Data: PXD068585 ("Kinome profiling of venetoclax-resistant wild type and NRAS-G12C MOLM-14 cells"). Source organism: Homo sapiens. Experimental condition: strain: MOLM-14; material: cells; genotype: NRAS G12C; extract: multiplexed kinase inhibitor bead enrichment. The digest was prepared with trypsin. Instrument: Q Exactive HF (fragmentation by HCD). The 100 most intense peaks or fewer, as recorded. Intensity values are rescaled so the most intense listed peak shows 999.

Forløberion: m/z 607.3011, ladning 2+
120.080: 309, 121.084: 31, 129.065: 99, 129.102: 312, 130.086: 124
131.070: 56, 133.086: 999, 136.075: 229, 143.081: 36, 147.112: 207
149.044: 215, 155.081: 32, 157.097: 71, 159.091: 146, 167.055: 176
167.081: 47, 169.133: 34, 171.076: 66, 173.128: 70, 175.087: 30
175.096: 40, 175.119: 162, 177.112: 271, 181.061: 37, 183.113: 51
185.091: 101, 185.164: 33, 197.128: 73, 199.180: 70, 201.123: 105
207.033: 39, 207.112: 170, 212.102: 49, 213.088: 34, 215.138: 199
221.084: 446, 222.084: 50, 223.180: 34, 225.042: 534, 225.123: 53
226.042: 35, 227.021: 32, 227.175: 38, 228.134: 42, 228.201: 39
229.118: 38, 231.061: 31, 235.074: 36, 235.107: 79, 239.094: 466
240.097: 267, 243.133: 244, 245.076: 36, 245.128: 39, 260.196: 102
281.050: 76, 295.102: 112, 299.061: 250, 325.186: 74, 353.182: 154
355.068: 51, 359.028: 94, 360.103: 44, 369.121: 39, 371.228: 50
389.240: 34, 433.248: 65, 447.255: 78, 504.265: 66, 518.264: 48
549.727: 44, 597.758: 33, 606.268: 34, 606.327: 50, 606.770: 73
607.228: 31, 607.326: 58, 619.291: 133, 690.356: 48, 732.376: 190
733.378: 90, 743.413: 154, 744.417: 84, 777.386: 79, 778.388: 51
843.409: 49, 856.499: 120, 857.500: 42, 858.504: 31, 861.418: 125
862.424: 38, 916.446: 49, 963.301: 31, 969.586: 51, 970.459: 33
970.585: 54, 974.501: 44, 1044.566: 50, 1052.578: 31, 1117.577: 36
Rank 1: [Gln->pyro-Glu]-QQLELDDELK
Match confidence: strong
Mods: cyclisation to pyroglutamate on the N-terminus
Monoisotopic mass: 1212.5874 Da
Mass error: +0.2 ppm
Explained intensity: 18%
Bonds covered: 8 of 9
Protein: Beclin-1 (BECN1, Q14457)
Residues whose order the peaks leave open: Q1-Q2
Fragment annotation: y1-H2O at 129.102; y1 at 147.112; y6 at 732.376; b3 at 353.182; y5 at 619.291; y7 at 861.418; y1-NH3 at 130.086; y2 at 260.196; y6 iso1 at 733.378; a3 at 325.186; y4 at 504.265; y3-H2O at 371.228; b2-H2O at 222.084; y7-H2O at 843.409; a2 at 212.102; y8 at 974.501; y7 iso1 at 862.424; y3 at 389.240